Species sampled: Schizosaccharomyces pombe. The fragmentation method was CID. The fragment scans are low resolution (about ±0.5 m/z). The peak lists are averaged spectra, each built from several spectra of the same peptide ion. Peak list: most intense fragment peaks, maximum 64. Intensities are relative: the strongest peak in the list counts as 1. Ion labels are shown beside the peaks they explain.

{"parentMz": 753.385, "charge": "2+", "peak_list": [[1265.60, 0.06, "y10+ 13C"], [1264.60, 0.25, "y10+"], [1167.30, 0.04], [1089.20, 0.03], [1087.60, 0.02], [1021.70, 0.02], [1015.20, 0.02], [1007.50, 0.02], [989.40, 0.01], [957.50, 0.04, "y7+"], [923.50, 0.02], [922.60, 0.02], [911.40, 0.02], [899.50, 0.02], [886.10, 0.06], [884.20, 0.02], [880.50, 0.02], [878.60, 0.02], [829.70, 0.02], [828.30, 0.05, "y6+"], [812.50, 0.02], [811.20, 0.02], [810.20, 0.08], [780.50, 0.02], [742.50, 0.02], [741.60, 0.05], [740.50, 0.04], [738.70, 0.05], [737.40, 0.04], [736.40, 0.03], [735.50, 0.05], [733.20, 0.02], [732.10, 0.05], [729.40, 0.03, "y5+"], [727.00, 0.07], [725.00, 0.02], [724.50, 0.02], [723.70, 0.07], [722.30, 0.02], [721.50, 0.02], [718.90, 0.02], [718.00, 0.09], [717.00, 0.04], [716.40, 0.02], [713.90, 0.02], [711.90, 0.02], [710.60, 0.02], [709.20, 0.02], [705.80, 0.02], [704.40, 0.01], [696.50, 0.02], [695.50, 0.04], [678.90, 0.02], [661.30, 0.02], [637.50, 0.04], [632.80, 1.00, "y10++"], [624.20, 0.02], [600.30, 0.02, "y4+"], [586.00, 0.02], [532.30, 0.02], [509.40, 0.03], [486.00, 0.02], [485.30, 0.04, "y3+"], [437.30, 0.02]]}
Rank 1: QIPPLEVEDYFR, probability 99%
Formula: C70H104N16O21 | Species: Schizosaccharomyces pombe